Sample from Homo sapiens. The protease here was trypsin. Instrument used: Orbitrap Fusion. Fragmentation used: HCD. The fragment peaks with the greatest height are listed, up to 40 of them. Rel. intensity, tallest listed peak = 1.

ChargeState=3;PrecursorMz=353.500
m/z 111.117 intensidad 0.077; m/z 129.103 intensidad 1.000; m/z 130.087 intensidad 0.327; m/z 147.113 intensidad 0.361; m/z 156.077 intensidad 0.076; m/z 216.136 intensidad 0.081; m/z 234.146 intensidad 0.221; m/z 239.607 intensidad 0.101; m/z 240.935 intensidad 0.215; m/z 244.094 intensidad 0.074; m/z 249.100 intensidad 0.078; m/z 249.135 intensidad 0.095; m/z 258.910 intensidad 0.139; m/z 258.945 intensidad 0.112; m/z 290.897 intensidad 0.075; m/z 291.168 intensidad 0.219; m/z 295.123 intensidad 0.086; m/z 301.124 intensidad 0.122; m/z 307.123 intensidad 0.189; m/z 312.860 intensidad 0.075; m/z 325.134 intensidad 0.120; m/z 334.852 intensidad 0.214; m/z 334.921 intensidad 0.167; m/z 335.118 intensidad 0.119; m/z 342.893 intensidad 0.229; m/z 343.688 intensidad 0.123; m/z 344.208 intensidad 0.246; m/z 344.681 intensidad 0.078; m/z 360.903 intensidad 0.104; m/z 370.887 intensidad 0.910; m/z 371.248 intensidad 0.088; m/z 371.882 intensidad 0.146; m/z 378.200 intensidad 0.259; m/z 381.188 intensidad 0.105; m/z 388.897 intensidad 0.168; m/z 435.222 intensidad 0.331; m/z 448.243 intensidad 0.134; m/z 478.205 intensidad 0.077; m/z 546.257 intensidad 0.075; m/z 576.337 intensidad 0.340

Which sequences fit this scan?
1) KHDNEGSGSK (99%)

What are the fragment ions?
y1-H2O (129.10) | y1-NH3 (130.09) | y1 (147.11) | y2-H2O (216.14) | y2 (234.15) | b4-NH3²⁺ (239.61) | b2-NH3 (249.14) | y3 (291.17) | y4 (378.20) | b3 (381.19) | y5 (435.22) | b4-NH3 (478.21) | y6-H2O (546.26)

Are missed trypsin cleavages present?
Cleavage did not occur after K1; the total is 1.

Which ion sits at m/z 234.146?
Ion: y2. m/z: 234.146. Corresponds to the last 2 residues (SK), charge 1+.